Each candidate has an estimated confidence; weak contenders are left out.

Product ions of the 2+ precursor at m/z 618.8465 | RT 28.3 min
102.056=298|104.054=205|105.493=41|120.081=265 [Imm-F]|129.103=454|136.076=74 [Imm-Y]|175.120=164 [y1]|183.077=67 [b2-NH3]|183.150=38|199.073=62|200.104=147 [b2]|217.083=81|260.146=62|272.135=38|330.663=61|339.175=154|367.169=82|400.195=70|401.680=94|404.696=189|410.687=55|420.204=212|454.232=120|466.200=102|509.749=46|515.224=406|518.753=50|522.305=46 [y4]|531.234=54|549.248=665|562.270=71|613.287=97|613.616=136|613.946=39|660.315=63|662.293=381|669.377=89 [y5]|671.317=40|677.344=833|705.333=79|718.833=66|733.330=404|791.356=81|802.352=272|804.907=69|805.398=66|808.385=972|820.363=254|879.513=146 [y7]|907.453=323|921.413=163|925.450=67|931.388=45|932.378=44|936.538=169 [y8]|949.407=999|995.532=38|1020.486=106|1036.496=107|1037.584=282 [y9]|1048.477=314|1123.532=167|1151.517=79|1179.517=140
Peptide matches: {"AQTGPIFLAYR": "90%"}
Mass error: +9.8 ppm
Cleavages seen: 6 of 10
Source protein: HTH domain of SpoOJ/ParA/ParB/RepB protein (DEACI_0271, A0A8S0Y1M2)
Organism: Acididesulfobacillus acetoxydans
Neutral mass: 1235.678 Da
Residues whose order the peaks leave open: A1-Q2, P5-I6, L8-Y10
Probable second peptide in the scan: RQDDFASEVMKEMNR, 3+, precursor 619.29. Ions: b3 400.195, y3 420.204, b4 515.224, y4 549.248, b5 662.293, y5 677.344, b6 733.330, y6 808.385, b7 820.363, y7 907.453, b8 949.407, y8 1036.496, b9 1048.477, y9 1123.532, b10 1179.517

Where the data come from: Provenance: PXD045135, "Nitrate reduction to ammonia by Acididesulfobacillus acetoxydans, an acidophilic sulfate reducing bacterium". Species sampled: Acididesulfobacillus acetoxydans. Sample details: strain: DSM 29876; material: cells; medium: anoxic basal medium with glycerol and yeast extract; time: mid-exponential phase; treatment: nitrate as electron acceptor (20 mM nitrate). Enzymatic digestion was performed using trypsin. Instrument: Orbitrap Exploris 480; fragmentation: HCD.